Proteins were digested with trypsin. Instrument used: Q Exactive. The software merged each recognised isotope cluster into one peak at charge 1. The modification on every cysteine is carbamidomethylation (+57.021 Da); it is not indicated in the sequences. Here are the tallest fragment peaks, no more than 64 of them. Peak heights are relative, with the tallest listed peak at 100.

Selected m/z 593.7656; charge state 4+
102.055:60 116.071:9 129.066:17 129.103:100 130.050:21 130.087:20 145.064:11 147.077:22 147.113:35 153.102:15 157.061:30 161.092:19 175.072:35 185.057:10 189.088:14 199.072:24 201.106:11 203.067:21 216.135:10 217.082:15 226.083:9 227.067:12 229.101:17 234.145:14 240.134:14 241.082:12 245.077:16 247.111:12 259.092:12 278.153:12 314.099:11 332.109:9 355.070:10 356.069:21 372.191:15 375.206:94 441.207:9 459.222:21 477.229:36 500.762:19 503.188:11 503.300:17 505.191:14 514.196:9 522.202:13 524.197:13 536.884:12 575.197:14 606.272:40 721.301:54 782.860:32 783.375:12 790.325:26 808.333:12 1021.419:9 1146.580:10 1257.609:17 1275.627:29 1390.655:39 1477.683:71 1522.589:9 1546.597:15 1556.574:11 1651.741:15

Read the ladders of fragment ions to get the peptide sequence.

The 4+ precursor at m/z 593.7656 corresponds to a neutral mass of 2371.033 Da.

Reading from the C-terminal end, the y series starts at water plus a proton (19.018):
y1 147.113: +128.095 = K
y2 278.153: +131.040 = M
y3 375.206: +97.053 = P
y4 503.300: +128.094 = K
y 1146.580: +643.280 = residues left unassigned
y 1275.627: +129.047 = E
y 1390.655: +115.028 = D
y 1477.683: +87.028 = S
y 1651.741: +174.058 = maybe S + S
Final y -> MH+: 720.30 = residues left unassigned

b ladder from the N-terminus, baseline proton = 1.007:
b2 216.135: +215.128 = possibly K + S (order not shown)
b 477.229: +261.094 = possibly C(+57.02) + T, or F + N, or M(+15.99) + N (order not shown)
b 606.272: +129.043 = E
b 721.301: +115.029 = D
b 808.333: +87.032 = S

The complement of y 1477.683 lies 87.03 from b 808.333: S

What the steps support is [215.128][261.094]EDSSSDE[643.280]KPMK; they leave the rest open.

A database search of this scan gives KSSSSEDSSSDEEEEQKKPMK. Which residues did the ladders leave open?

Gap 215.128 -> KS (215.127)
Gap 261.094 -> SSS (261.096)
Gap 643.280 -> EEEQK (643.281)
The peptide's calculated mass is 2371.033 Da.

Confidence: confident
Fragment assignments: 102.055 -> Imm-E, 129.103 -> y1-18, 130.087 -> y1-17, 147.077 -> internal SS-28, 147.113 -> y1, 157.061 -> internal SS-18, 175.072 -> internal SS, 185.057 -> internal DS-18, 189.088 -> internal SE-28, 199.072 -> internal SE-18, 201.106 -> internal PM-28, 203.067 -> internal DS, 216.135 -> b2, 217.082 -> internal SE, 227.067 -> internal ED-18, 229.101 -> internal PM, 241.082 -> internal EE-18, 245.077 -> internal ED, 259.092 -> internal EE, 278.153 -> y2, 314.099 -> internal SED-18, 332.109 -> internal SED, 372.191 -> b4-18, 375.206 -> y3, 459.222 -> b5-18, 477.229 -> b5, 500.762 -> y8-17^2+, 503.300 -> y4, 606.272 -> b6, 721.301 -> b7, 782.860 -> y13^2+, 790.325 -> b8-18, 808.333 -> b8, 1146.580 -> y9, 1257.609 -> y10-18, 1275.627 -> y10, 1390.655 -> y11, 1477.683 -> y12, 1651.741 -> y14